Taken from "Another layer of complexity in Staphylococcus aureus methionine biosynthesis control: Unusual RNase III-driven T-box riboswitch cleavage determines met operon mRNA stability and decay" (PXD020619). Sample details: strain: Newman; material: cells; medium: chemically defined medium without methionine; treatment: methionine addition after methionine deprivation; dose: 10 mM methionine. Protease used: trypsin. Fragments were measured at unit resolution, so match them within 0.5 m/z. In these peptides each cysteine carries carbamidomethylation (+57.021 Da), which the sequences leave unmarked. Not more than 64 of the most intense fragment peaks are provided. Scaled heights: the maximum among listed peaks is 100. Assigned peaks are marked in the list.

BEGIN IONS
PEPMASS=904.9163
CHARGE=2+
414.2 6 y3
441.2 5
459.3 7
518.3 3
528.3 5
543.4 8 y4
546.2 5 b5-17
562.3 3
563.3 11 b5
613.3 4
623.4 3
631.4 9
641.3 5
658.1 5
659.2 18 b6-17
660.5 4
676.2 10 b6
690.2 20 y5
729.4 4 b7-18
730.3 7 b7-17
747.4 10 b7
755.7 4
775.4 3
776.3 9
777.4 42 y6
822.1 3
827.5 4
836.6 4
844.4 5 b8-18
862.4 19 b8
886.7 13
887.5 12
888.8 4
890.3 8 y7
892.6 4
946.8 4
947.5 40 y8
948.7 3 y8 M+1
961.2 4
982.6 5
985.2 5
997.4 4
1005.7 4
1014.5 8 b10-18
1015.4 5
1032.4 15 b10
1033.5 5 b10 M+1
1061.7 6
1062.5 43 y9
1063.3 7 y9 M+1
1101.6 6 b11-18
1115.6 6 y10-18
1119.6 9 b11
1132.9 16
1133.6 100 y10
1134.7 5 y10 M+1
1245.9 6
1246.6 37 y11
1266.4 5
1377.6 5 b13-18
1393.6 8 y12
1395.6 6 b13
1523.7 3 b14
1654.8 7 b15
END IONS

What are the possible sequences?
GDENFIADGLSFEQMK[+8.0142]
How sure: 99%

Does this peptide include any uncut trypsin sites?
Count: 0.

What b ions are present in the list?
b5, b6, b7, b8, b10, b11, b13, b14 and b15.

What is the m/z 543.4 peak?
The ion y4 gives the peak at m/z 543.4; it corresponds to the last 4 residues (EQMK), charge 1+.